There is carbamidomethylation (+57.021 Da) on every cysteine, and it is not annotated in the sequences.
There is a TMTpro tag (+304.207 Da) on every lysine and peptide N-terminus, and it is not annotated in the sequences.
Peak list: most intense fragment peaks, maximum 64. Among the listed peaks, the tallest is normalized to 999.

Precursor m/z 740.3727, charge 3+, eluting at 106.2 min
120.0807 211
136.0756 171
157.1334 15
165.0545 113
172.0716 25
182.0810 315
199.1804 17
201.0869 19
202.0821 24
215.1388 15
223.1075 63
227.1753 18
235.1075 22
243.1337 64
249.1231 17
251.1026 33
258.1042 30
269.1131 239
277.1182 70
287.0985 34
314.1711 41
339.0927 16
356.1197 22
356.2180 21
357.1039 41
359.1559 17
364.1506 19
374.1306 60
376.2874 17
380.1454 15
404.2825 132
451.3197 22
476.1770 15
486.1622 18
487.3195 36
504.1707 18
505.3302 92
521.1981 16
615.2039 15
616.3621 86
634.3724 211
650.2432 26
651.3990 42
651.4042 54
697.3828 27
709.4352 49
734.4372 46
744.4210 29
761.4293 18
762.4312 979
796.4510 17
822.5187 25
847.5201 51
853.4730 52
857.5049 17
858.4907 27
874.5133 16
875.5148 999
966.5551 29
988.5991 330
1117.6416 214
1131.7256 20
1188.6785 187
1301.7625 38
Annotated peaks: 182.0810 -> y1 +Y | 269.1131 -> y2 +S | 404.2825 -> b1 +V | 505.3302 -> b2 +T | 634.3724 -> b3 +E | 762.4312 -> b4 +Q | 875.5148 -> b5 +L | 988.5991 -> b6 +I | 1117.6416 -> b7 +E | 1188.6785 -> b8 +A | 1301.7625 -> b9 +I | 251.1026 -> y2-H2O | 380.1454 -> y3-H2O | 487.3195 -> b2-H2O | 616.3621 -> b3-H2O | 744.4210 -> b4-H2O | 857.5049 -> b5-H2O | 858.4907 -> b5-NH3 | 376.2874 -> a1 | 734.4372 -> a4 | 847.5201 -> a5 | 172.0716 -> NG internal | 199.1804 -> LI-CO internal | 201.0869 -> EA internal | 202.0821 -> SN internal | 215.1388 -> IE-CO internal | 227.1753 -> LI internal | 243.1337 -> IE internal | 249.1231 -> FE-CO internal | 277.1182 -> FE internal | 287.0985 -> NGD internal | 314.1711 -> IEA internal | 356.2180 -> LIE internal | 359.1559 -> TEQ internal | 364.1506 -> FES internal | 374.1306 -> SNGD internal | 120.0807 -> F immonium | 136.0756 -> Y immonium
Peptide call: VTEQLIEAISNGDFESY (0.99)
Mods: only the fixed ones | Calculated monoisotopic mass: 2218.0966 Da | Error: -0.1 ppm | Matched intensity: 86% | Backbone bonds with an ion: 11 of 16 | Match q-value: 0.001 | Protein match: Calcium/calmodulin-dependent protein kinase type II subunit alpha (Camk2a, P11275) | Observed mass: 2218.096 Da | Order not fixed by the main ion series: S10-E15

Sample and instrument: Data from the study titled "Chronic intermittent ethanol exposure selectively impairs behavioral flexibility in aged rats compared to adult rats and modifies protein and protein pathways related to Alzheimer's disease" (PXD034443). Sample origin: Rattus norvegicus. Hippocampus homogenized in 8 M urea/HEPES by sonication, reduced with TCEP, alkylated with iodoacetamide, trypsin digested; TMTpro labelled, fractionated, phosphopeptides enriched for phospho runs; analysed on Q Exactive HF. Proteins were proteolysed with trypsin. Spectrometer: Q Exactive HF.